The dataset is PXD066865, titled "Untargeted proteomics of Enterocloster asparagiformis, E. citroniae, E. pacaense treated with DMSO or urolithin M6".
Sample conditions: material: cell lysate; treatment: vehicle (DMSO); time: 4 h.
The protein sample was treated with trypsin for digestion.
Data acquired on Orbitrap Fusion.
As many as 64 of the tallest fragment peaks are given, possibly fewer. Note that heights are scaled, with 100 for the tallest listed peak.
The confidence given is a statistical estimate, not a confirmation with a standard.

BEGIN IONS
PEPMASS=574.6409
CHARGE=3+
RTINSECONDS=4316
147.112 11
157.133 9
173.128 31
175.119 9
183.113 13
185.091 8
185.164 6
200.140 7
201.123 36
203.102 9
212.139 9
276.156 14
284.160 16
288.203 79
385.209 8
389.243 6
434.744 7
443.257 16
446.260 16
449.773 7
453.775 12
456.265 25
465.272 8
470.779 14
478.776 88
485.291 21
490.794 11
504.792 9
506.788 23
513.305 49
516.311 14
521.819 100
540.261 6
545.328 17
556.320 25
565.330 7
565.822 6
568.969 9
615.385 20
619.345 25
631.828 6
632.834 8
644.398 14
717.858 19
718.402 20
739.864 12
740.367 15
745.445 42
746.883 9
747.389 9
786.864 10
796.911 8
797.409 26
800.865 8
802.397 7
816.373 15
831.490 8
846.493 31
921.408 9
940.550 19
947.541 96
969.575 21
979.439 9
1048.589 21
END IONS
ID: KTVEDQDYKVLDIR [very high]
Precursor error: +0.8 ppm; Precursor neutral mass: 1720.901 Da; Order taken from the database: V3-E4, D5-D7, L11-D12
Fragment annotation: [(175.119, "y1"), (212.139, "b2-H2O"), (288.203, "y2"), (453.775, "y7 2+"), (516.311, "y4"), (568.969, "p-NH3 3+"), (615.385, "y5"), (632.834, "y10 2+"), (717.858, "b12 2+"), (746.883, "y12 2+"), (747.389, "y12 2+ isotope"), (797.409, "y13 2+"), (816.373, "b7"), (979.439, "b8")]